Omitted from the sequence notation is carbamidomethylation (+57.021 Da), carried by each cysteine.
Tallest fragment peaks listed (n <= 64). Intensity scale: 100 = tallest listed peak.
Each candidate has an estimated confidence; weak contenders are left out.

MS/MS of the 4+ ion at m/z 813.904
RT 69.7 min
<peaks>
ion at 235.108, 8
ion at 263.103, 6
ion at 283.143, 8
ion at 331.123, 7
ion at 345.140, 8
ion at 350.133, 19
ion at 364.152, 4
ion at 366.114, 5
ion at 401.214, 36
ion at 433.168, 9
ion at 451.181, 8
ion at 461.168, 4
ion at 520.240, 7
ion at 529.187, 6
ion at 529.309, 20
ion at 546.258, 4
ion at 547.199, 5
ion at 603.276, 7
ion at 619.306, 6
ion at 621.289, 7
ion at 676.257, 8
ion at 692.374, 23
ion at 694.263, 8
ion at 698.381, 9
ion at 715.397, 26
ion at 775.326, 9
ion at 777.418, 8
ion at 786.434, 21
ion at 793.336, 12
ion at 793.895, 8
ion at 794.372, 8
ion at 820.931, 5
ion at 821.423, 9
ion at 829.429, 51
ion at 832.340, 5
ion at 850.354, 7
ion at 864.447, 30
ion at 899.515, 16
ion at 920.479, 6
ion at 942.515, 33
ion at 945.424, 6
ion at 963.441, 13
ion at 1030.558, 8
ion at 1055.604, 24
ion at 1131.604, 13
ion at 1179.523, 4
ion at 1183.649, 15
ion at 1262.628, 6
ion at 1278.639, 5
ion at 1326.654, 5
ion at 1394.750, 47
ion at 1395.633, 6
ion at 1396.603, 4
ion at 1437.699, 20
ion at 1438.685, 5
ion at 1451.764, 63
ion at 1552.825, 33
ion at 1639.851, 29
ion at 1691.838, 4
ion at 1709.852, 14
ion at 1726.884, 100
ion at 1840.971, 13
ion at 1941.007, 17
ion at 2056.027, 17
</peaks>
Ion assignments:
m/z 1726.884: y16
m/z 1451.764: y13
m/z 829.429: y6
m/z 1394.750: y12
m/z 401.214: y3
m/z 942.515: y7
m/z 1552.825: y14
m/z 1639.851: y15
m/z 1055.604: y8
m/z 692.374: y5
m/z 529.309: y4
m/z 350.133: internal-SDF
m/z 1941.007: y18
m/z 2056.027: y19
m/z 1183.649: y10
m/z 1709.852: y16-17
m/z 963.441: b9
m/z 793.336: b7
m/z 775.326: b7-18
m/z 694.263: b6
m/z 451.181: internal-SFDT
m/z 345.140: b3
m/z 676.257: b6-18
m/z 235.108: internal-SF
m/z 331.123: internal-QSD
m/z 850.354: b8
m/z 920.479: y17^2
m/z 529.187: b5-18
m/z 263.103: internal-DF
m/z 945.424: b9-18
m/z 547.199: b5
m/z 832.340: b8-18
m/z 364.152: internal-FDT
m/z 1179.523: b11-18
m/z 1396.603: b13-17
Plausible peptides:
1. SEQSDFVGLSFDTISSTGPNGAIIHYKPER, probability 0.99
Modified residues: none
Theoretical neutral mass: 3251.5735 Da
Cleavages seen: 21 of 29
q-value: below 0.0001
From protein: Probable Xaa-Pro aminopeptidase P (SMACR_08089, A0A8S8ZKU6)
Residues whose order the peaks leave open: S1-Q3, S4-D5, S10-F11, P19-N20, G21-A22, P28-R30

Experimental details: Taxonomy: Sordaria macrospora. Conditions of this sample: strain: R19027 (wild type); genotype: wild type; genome: PRJNA391581; material: mycelium; time: 7 days; medium: BMM liquid medium; method: trypsin digestion, pH 8. Enzyme used for proteolysis: trypsin.